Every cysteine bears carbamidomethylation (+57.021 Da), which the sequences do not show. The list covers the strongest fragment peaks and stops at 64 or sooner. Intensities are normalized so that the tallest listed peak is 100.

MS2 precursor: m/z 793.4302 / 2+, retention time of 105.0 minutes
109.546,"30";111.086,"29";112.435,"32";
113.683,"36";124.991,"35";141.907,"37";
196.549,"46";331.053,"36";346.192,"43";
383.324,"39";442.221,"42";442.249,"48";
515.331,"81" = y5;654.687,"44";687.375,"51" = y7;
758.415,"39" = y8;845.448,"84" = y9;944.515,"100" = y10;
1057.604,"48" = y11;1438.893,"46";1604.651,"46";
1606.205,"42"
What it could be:
* ELAQSLVSAGN[Deamidated]GLGIR, probability 90%
Chemical formula: C67H116N20O24
Error: -0.8 ppm
Explained intensity: 39%
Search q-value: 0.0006
Source protein: Thymidine phosphorylase (TYMP, A0A671W9R7)
Residues: 274-289
Measured neutral mass: 1584.846 Da
Stretches of unproven order: E1-S5, G10-N11, G12-R16

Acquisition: The sample analysed here came from Sparus aurata. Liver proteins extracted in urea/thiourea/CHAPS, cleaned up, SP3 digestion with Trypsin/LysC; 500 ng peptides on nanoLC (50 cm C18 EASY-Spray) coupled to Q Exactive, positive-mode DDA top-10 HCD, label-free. Peptides were produced with trypsin as the protease. Acquired on Q Exactive.